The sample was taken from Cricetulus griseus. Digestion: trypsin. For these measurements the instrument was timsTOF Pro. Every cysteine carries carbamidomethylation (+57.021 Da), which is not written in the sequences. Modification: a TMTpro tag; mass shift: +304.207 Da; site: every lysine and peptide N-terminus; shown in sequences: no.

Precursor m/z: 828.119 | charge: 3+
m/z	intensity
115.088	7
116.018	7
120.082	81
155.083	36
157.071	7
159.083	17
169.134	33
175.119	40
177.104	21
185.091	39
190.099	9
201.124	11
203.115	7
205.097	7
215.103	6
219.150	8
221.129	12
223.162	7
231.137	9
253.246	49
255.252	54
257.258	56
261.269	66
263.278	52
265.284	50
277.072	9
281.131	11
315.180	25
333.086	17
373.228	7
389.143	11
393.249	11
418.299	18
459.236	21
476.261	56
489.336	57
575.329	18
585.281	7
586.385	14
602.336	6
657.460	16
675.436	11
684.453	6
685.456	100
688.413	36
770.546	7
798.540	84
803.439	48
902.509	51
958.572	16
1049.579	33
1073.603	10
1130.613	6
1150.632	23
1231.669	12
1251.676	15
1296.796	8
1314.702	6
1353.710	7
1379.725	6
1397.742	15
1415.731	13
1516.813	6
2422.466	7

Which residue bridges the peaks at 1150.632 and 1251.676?
Taking the difference yields 101.044, in agreement with threonine (T), residue mass 101.048.

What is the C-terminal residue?
R, that is, arginine.

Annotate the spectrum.
685.456 = b4, 798.540 = b5, 120.082 = imm(F), 489.336 = b2, 476.261 = y4, 902.509 = y8, 803.439 = y7, 175.119 = y1, 688.413 = y6, 155.083 = int PG, 1049.579 = y9, 1150.632 = y10, 177.104 = int GF-CO, 459.236 = y4-NH3, 418.299 = b1, 575.329 = y5, 333.086 = int CDG, 958.572 = b6, 657.460 = a4, 1251.676 = y11, 586.385 = b3, 1231.669 = b9, 1073.603 = b7, 770.546 = a5, 205.097 = int GF, 1314.702 = b10-H2O, 215.103 = int VD, 1130.613 = b8

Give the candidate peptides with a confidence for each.
LAPVLCDGTTTFVDLVPGFR (prob. 0.99)

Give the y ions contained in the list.
y1, y4, y5, y6, y7, y8, y9, y10 and y11.

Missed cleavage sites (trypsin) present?
No missed cleavages.

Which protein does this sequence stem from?
Centromere/kinetochore protein zw10 homolog (Zw10, G3ILM5), residues 563 to 582.